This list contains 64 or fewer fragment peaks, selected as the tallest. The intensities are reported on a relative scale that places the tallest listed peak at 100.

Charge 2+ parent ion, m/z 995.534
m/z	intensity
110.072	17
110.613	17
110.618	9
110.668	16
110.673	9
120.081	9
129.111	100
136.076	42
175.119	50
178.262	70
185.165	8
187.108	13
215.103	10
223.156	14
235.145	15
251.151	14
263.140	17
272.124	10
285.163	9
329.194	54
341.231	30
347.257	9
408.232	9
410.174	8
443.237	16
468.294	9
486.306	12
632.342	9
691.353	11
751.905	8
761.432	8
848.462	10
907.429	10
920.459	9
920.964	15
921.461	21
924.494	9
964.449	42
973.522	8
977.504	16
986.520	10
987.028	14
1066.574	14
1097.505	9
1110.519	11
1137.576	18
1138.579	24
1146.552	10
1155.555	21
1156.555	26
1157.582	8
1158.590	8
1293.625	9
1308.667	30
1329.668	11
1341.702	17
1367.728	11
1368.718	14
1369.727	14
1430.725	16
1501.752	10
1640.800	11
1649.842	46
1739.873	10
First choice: AIRPMLPSAEQFPYTLR
Probability: 90%
Molecular formula: C91H144N24O24S | Calculated mass: 1989.0506 Da | Matched intensity: 24% | Bond coverage: 5 of 16 | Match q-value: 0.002 | Residues whose order the peaks leave open: A1-R3, P4-L6, P7-E10, Q11-F12, P13-L16
Peak assignments:
* 120.081 = Imm-F
* 136.076 = Imm-Y
* 175.119 = y1
* 341.231 = b3
* 632.342 = y5-NH3
* 924.494 = y7
* 987.028 = parent-NH3^2+
* 1066.574 = b10
* 1308.667 = y11
* 1341.702 = b12
* 1649.842 = y14

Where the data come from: Origin (species): Rhizobium etli CFN 42. Sample details: strain: CFN42; material: free-living cells; setting: free-living culture; time: 6 h growth; medium: minimal medium with ammonium chloride and succinate. Protease: trypsin. Fragmentation was carried out by HCD, with LTQ as the instrument.